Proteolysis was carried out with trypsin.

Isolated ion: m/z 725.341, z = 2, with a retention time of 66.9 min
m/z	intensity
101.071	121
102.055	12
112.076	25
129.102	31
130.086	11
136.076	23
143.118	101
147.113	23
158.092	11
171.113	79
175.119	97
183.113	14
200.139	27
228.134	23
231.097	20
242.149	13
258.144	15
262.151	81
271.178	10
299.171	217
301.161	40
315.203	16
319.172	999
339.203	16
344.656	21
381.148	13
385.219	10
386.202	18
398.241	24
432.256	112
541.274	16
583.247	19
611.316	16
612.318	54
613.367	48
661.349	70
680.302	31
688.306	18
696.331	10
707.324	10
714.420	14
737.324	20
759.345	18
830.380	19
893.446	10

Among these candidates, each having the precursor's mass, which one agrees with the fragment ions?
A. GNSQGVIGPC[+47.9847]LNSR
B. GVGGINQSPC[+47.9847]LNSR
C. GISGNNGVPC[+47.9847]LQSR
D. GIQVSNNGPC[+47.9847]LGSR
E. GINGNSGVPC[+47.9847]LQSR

(D)
Matched fragment ions of the b and y series: 3 for A, 3 for B, 4 for C, 10 for D and 3 for E.

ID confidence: high
Assigned peaks: immonium Q = 101.071, a2 = 143.118, y1-NH3 = 158.092, b2 = 171.113, y1 = 175.119, internal QV-CO = 200.139, internal QV = 228.134, internal IQ = 242.149, internal LGS = 258.144, y2 = 262.151, a3 = 271.178, b3 = 299.171, y3-H2O = 301.161, y3 = 319.172, b4 = 398.241, y4 = 432.256, y5 = 583.247, y6 = 680.302, b7-NH3 = 696.331, y7 = 737.324